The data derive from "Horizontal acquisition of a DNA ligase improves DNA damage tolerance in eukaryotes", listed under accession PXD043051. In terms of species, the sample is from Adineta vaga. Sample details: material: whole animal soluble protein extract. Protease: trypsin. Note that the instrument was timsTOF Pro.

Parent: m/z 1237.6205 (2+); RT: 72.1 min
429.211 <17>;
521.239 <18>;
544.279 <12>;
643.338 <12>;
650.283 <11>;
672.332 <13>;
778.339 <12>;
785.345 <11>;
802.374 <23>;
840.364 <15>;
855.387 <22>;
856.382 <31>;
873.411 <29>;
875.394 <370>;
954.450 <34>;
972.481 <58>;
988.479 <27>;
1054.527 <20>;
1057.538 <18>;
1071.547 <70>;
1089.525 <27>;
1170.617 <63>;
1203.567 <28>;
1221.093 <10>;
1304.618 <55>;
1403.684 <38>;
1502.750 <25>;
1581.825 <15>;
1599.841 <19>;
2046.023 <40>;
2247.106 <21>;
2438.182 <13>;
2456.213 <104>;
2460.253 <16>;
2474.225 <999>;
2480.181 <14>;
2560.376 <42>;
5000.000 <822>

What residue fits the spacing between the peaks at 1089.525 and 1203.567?
The residue mass of asparagine (N) is 114.043, which matches the gap of 114.042.

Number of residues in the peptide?
Its length is 22 residues.

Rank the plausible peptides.
INNSPFEAVVVTNTIPQEENMK
Confidence in the match: firm, 99%

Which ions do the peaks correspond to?
521.24 (y(4)), 650.28 (y(5)), 778.34 (y(6)), 875.39 (y(7)), 988.48 (y(8)), 1089.53 (y(9)), 1203.57 (y(10)), 1304.62 (y(11)), 1403.68 (y(12)), 1502.75 (y(13)), 2046.02 (y(18)), 2247.11 (y(20)), 429.21 (b(4)), 802.37 (b(7)), 873.41 (b(8)), 972.48 (b(9)), 1071.55 (b(10)), 1170.62 (b(11)), 1599.84 (b(15)), 785.35 (b(7)-NH3), 856.38 (b(8)-NH3), 1054.53 (b(10)-NH3), 1581.83 (b(15)-H2O), 2474.23 (prec), 544.28 (int(PFEAV))

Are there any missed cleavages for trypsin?
Zero missed sites.